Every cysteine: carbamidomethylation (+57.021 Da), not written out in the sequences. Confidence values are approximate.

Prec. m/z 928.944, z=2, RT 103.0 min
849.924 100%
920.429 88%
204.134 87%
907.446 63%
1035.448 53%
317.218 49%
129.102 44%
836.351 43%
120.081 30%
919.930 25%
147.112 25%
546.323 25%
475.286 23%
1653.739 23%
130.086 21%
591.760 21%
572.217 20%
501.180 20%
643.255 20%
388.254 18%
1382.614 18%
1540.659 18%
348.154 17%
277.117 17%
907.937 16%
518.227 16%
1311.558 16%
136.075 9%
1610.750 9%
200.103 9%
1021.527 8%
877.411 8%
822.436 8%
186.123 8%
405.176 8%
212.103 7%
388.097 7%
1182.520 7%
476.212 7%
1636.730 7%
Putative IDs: {"(carb)-DSGRDYVAQFEASALGK": "low"}
Neutral mass: 1855.873 Da
Labelled peaks: {"y1": 147.112, "y2": 204.134, "y3": 317.218, "y4": 388.254, "y5": 475.286, "y6": 546.323, "y8": 822.436, "y10": 1021.527, "y16++": 849.924, "b7": 836.351, "b9": 1035.448, "b9++": 518.227, "b10": 1182.520, "b10++": 591.760, "b11": 1311.558, "b14": 1540.659, "b15": 1653.739, "y1-H2O": 129.102, "y1-NH3": 130.086, "y2-H2O": 186.123, "b15-NH3": 1636.730, "precursor-H2O++": 919.930, "precursor-NH3++": 920.429, "int(AQ)": 200.103, "int(FE)": 277.117, "int(FEA)": 348.154, "int(QFE)": 405.176, "int(AQFE)": 476.212, "immonium F": 120.081, "immonium Y": 136.075}

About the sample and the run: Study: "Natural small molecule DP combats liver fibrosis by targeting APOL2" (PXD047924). Sample: Homo sapiens. Sample conditions: strain: LX-2; material: hepatic stellate cells (live-cell labeling); comparison: 10 µM DP-PT probe versus no-probe control. Peptides were generated by digestion with trypsin. The mass spectrometer used was Q Exactive, with HCD as the fragmentation method.